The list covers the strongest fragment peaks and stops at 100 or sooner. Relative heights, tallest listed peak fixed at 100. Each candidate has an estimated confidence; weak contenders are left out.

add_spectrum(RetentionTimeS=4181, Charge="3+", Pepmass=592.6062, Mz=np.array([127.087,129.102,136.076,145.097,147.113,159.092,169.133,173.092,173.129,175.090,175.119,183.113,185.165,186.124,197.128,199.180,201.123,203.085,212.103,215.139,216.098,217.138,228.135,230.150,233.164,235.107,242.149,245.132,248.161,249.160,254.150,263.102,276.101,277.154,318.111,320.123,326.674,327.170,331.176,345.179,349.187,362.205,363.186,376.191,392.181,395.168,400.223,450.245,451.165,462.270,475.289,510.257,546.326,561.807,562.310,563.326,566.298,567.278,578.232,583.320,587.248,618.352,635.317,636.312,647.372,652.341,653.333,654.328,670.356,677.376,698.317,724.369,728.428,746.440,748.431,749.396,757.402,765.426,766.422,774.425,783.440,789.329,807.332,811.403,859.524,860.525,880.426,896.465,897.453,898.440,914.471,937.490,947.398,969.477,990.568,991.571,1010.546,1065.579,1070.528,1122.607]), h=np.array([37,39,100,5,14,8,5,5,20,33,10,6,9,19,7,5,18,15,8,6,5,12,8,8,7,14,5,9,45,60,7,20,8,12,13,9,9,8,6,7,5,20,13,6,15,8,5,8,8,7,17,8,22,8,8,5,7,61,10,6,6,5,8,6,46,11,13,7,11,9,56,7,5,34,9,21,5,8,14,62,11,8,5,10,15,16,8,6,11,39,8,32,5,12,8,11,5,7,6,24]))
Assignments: 129.102 is y1-H2O, 147.113 is y1, 173.092 is y3-H2O++, 175.090 is a2, 203.085 is b2, 230.150 is y2-H2O, 248.161 is y2, 318.111 is b3, 320.123 is int(GFD), 345.179 is y3-H2O, 363.186 is y3, 451.165 is int(MGFD), 510.257 is y4, 567.278 is y5, 578.232 is b5, 698.317 is y6, 789.329 is b7-H2O, 807.332 is b7, 811.403 is y7, 880.426 is y8-H2O, 898.440 is y8, 947.398 is b9-H2O, 969.477 is y9, 1070.528 is y10
Leading candidate: AMDLM[+15.9949]QTASLMGFDTK, 99%
Formula: C74H122N18O26S3 | Calculated monoisotopic mass: 1774.7940 Da | Precursor error: +1.6 ppm | Explained intensity: 30% | Cleavages seen: 13 of 15 | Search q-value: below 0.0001 | Residues whose order the peaks leave open: A1-M2, L4-M5
Probably mixed in: QLLNNSLMLVTALNTK/3 at m/z 591.67, with 242.149 is b2, 362.205 is y3, 475.289 is y4, 546.326 is y5, 583.320 is b5, 647.372 is y6, 670.356 is b6, 746.440 is y7, 783.440 is b7, 859.524 is y8, 990.568 is y9

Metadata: The sample was prepared from Maribacter sp. MAR_2009_72. Recorded for this sample: strain: MAR_2009_72 (DSM 29384); material: cells; medium: HaHa_100V with 0.3 g/L casamino acids; treatment: galactose; dose: 2 g/L; time: harvest at OD600 0.25. Proteins were cut into peptides with trypsin. Instrument: Q Exactive HF; fragmentation: HCD.